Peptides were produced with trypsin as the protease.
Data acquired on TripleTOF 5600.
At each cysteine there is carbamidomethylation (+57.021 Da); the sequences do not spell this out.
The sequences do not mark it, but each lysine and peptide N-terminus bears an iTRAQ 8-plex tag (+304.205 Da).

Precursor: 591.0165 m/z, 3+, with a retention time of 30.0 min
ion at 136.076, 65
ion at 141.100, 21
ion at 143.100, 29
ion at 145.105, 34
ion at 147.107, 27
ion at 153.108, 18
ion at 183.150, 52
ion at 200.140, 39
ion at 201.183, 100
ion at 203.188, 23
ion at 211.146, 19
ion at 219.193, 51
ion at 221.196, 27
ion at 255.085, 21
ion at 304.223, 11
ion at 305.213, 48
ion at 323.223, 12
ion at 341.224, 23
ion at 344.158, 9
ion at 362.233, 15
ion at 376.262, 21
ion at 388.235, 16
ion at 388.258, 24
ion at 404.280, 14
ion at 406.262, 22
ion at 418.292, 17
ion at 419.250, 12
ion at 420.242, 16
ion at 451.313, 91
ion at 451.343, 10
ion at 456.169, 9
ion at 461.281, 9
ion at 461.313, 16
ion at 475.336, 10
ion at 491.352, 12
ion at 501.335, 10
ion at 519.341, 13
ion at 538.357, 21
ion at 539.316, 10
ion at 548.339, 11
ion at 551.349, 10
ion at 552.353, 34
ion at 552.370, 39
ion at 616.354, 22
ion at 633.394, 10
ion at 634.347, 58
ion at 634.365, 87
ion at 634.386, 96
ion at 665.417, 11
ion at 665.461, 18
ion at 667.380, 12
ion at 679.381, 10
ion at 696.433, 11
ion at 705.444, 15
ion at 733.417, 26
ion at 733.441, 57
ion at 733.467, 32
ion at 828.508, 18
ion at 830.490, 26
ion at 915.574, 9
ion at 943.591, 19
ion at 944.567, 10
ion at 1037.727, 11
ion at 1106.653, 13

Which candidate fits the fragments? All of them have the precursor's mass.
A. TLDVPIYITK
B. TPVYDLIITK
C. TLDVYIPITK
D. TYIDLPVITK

A

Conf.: high
Fragment assignments: imm(Y) at 136.076 | whole tag at 305.213 | b1 at 406.262 | y1 at 451.313 | a2 at 491.352 | b2-H2O at 501.335 | b2 at 519.341 | y2 at 552.370 | b3-H2O at 616.354 | b3 at 634.365 | y3 at 665.461 | a4 at 705.444 | b4 at 733.441 | y4 at 828.508 | b5 at 830.490 | b6 at 943.591 | b7 at 1106.653